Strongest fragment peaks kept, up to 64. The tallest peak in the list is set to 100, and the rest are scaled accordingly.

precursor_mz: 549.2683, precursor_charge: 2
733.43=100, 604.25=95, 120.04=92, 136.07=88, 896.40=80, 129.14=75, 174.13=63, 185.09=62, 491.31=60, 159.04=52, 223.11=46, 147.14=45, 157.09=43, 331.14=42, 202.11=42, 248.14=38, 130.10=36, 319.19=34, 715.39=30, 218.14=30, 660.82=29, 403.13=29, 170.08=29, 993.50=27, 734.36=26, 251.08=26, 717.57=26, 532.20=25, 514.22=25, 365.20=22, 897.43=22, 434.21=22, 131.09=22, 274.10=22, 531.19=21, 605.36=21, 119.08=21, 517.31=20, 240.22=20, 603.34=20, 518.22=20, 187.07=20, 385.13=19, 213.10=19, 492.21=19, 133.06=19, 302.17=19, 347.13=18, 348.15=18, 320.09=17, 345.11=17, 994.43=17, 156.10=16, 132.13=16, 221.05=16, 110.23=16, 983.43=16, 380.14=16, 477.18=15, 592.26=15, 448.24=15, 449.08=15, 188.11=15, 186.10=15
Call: NSYELC(cam)IAK, firm, 99%
Modified residues: carbamidomethylation on C6
Formula: C47H76N12O16S
Theoretical neutral mass: 1096.5223 Da
Observed mass: 1096.522 Da
Residues whose order the peaks leave open: none
Annotation: 147.14: y1; 218.14: y2; 331.14: y3; 491.31: y4; 604.25: y5; 733.43: y6; 896.40: y7; 983.43: y8; 202.11: b2; 365.20: b3; 129.14: y1-18; 185.09: b2-17; 347.13: b3-18; 477.18: b4-17; 174.13: a2; 136.07: imm(Y); 492.21: y4 isotope; 605.36: y5 isotope; 734.36: y6 isotope; 897.43: y7 isotope

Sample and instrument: The biological source of the sample is Plasmodium berghei anka. MS2 resolution: low (0.5 m/z tolerance).